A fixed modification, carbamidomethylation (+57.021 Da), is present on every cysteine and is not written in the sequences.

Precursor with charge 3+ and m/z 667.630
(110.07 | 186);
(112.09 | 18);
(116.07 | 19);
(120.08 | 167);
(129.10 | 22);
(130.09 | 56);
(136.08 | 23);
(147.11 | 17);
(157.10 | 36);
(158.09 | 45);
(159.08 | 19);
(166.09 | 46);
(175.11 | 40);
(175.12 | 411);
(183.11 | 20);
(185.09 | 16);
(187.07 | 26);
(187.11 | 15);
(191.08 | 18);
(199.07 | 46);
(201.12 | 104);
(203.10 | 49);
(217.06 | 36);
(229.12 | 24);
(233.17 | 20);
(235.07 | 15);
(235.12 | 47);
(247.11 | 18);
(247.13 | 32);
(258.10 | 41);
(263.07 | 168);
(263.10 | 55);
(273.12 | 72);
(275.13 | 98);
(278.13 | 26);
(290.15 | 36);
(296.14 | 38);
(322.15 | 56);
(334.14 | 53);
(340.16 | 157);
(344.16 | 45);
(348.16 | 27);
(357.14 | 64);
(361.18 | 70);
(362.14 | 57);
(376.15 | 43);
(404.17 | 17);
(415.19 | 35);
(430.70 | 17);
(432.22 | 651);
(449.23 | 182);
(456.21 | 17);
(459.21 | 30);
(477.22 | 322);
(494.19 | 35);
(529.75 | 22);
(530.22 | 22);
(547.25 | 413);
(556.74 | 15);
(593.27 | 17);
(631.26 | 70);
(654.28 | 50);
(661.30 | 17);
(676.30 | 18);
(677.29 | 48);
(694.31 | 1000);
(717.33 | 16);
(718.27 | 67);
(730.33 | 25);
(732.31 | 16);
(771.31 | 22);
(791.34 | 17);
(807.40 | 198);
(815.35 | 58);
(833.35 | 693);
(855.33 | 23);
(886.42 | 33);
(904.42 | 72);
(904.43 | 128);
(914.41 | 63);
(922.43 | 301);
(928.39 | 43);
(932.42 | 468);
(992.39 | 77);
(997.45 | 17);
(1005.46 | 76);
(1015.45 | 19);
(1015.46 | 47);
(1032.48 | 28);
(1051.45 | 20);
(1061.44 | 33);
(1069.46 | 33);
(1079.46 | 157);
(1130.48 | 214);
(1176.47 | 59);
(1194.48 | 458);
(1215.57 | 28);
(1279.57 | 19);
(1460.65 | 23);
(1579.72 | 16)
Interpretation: TTHHPSGDVM(ox)DIFDAADR 99%
Modified residues: oxidation on M10; Bonds covered: 14 of 17
Assigned peaks: 694.31 [y_6], 833.35 [b_8], 432.22 [y_4], 932.42 [b_9], 1194.48 [b_11], 547.25 [y_5], 175.12 [y_1], 477.22 [b_4], 922.43 [y_8], 1130.48 [b_11-CH4SO], 807.40 [y_7], 110.07 [H immonium], 449.23 [a_4], 263.07 [internal M(ox)D], 120.08 [F immonium], 1079.46 [b_10], 340.16 [b_3], 904.43 [a_9], 201.12 [internal DI-CO], 275.13 [internal HH], 1005.46 [y_9-CH4SO], 904.42 [y_8-H2O], 273.12 [y_2-NH3], 361.18 [y_3], 357.14 [internal PSGD], 914.41 [b_9-H2O], 1176.47 [b_11-H2O], 815.35 [b_8-H2O], 362.14 [internal DVM(ox)], 322.15 [b_3-H2O], 263.10 [internal FD], 334.14 [internal FDA], 203.10 [b_2], 677.29 [y_6-NH3], 1015.46 [b_10-CH4SO], 235.12 [internal HP], 344.16 [y_3-NH3], 158.09 [y_1-NH3], 175.11 [a_2], 290.15 [y_2], 415.19 [y_4-NH3], 1061.44 [b_10-H2O], 1069.46 [y_9], 247.13 [internal HH-CO], 459.21 [b_4-H2O], 187.07 [internal DA], 229.12 [internal DI], 530.22 [y_5-NH3], 1051.45 [y_9-H2O], 159.08 [internal DA-CO], 247.11 [internal VM(ox)], 112.09 [R-NH3 immonium], 676.30 [y_6-H2O], 661.30 [b_6], 456.21 [internal PSGDV], 185.09 [b_2-H2O], 235.07 [internal M(ox)D-CO]

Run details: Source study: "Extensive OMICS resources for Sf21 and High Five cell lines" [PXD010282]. Species in the dataset: Spodoptera frugiperda and Trichoplusia ni. The digesting enzyme was trypsin. Peaks come from MaxQuant's processed lists, in which most multiply charged fragments are given as 1+.